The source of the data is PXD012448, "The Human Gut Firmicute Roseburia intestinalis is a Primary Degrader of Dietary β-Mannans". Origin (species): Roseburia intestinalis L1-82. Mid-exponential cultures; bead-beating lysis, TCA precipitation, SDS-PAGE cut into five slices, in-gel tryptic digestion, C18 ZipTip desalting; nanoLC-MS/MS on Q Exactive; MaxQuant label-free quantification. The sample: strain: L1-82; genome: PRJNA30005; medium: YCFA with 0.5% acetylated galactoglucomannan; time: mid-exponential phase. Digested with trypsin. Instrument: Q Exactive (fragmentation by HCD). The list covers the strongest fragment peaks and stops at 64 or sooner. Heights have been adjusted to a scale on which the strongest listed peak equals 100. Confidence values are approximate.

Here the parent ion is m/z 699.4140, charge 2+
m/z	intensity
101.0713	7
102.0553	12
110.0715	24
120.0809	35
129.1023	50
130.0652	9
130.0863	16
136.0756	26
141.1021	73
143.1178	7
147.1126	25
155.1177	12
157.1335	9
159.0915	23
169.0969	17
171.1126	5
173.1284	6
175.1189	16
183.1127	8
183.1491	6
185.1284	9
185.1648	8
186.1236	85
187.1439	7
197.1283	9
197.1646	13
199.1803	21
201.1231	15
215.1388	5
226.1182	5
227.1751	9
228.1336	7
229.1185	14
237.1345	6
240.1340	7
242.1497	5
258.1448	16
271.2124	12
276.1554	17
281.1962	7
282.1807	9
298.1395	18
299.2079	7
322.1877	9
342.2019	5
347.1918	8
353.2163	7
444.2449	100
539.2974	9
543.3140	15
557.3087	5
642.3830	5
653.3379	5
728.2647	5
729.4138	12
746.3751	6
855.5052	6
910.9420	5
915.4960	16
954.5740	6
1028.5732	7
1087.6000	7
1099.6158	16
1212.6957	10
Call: (+57.02)-KLALWSVVPAEK (prob. 0.60); or K(+57.02)LALWSVVPAEK (prob. 0.30)
Source protein: Membrane-associated protease 1 (RIL182_02785, C7GEE9); Position in protein: 64-75
Annotation (top candidate): 147.11 (y1) | 276.16 (y2) | 347.19 (y3) | 444.24 (y4) | 543.31 (y5) | 642.38 (y6) | 729.41 (y7) | 915.50 (y8) | 1028.57 (y9) | 1099.62 (y10) | 1212.70 (y11) | 186.12 (b1) | 299.21 (b2) | 855.51 (b7) | 954.57 (b8) | 129.10 (y1-H2O) | 130.09 (y1-NH3) | 258.14 (y2-H2O) | 281.20 (b2-H2O) | 282.18 (b2-NH3) | 353.22 (b3-NH3) | 271.21 (a2) | 141.10 (internal PA-CO) | 157.13 (internal LA-CO) | 169.10 (internal PA) | 185.13 (internal LA) | 197.13 (internal VP) | 298.14 (internal PAE) | 102.06 (imm. E) | 159.09 (imm. W)